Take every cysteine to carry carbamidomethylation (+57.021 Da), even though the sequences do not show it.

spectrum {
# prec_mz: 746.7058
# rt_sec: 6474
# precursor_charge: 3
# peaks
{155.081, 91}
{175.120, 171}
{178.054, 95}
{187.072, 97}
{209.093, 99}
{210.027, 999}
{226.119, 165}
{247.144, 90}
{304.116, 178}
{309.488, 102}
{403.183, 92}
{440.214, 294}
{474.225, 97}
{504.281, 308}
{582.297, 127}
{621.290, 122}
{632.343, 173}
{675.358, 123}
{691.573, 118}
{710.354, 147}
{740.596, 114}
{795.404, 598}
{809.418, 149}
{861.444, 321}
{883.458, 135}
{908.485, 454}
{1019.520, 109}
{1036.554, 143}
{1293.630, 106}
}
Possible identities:
1. TSDVAFPGAVDAAQLYQQSAAK | strong, 90%
Calculated monoisotopic mass: 2237.0964 Da
Mass error: -0.4 ppm
Matched intensity: 55%
Residues whose order the peaks leave open: T1-D3, P7-V10, D11-A13, Q18-K22
Peak identities:
155.081,internal-PG
187.072,internal-DA
226.119,internal-PGA
304.116,b3
403.183,b4
440.214,internal-PGAVD
474.225,b5
504.281,y5
621.290,b6
632.343,y6
795.404,y7
809.418,y16++
908.485,y8
1019.520,y9-NH3
1036.554,y9
1293.630,y12

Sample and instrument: The proteins had been digested by trypsin. Analysis was carried out on Q Exactive.